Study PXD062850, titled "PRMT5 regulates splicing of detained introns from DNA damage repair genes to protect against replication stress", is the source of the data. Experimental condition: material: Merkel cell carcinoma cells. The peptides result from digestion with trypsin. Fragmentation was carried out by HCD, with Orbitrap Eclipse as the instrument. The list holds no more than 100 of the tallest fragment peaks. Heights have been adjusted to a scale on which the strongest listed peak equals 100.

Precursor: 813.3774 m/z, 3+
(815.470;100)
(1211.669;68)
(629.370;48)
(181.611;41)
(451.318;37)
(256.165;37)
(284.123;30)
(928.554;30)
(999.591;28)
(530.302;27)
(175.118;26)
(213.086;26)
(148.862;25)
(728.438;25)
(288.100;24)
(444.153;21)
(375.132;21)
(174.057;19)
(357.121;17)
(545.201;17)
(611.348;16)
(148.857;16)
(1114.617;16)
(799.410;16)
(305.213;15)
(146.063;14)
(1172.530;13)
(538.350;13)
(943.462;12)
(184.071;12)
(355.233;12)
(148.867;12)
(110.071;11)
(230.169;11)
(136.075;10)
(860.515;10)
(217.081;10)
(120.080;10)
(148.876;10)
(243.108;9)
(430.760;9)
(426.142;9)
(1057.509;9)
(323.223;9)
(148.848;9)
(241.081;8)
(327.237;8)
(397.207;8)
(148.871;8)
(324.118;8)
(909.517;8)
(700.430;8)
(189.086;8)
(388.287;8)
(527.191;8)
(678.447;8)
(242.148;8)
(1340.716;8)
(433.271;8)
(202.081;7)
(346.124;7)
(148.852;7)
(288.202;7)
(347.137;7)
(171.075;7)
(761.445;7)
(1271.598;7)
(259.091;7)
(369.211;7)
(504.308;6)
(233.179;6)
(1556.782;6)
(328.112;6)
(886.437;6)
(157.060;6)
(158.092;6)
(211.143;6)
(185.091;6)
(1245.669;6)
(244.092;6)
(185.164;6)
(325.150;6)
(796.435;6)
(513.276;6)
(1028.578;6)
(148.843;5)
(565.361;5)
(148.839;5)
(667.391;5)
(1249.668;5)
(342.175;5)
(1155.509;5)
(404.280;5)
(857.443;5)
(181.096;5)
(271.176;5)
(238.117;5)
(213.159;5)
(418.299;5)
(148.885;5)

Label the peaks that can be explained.
y(1) +R = 175.118, y(2) +L = 288.202, y(4) +NQ = 530.302, y(5) +V = 629.370, y(6) +V = 728.438, y(7) +S = 815.470, y(8) +L = 928.554, y(9) +A = 999.591, y(10) +D = 1114.617, y(11) +P = 1211.669, y(12) +E = 1340.716, y(14) +SE = 1556.782, b(1) +(+42.01)-M = 174.057, b(2) +N = 288.100, b(3) +S = 375.132, y(1)-NH3 = 158.092, y(2)-NH3 = 271.176, y(4)-NH3 = 513.276, b(3)-H2O = 357.121, b(4)-H2O = 444.153, b(5)-H2O = 545.201, a(1) = 146.063, a(3) = 347.137, internal ST-H2O = 171.075, internal NS-H2O = 184.071, internal PD-CO = 185.091, internal ST = 189.086, internal NS = 202.081, internal PD = 213.086, internal SE = 217.081, internal EE-H2O = 241.081, internal QL = 242.148, internal NQ = 243.108, internal EE = 259.091, internal PDA = 284.123, internal SEE-H2O = 328.112, internal VNQ = 342.175, internal SEE = 346.124, internal PDAL = 397.207

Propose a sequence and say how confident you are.
(+42.01)-MNSSTSTMSEEPDALSVVNQLR
Estimated confidence: near certain

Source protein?
Armadillo repeat-containing protein 1 (ARMC1, Q9NVT9), residues 1 to 22.

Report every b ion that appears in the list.
b1, b2 and b3.

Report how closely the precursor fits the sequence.
Expected m/z 813.3773; deviation +0.1 ppm.

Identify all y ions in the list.
y1, y2, y4, y5, y6, y7, y8, y9, y10, y11, y12 and y14.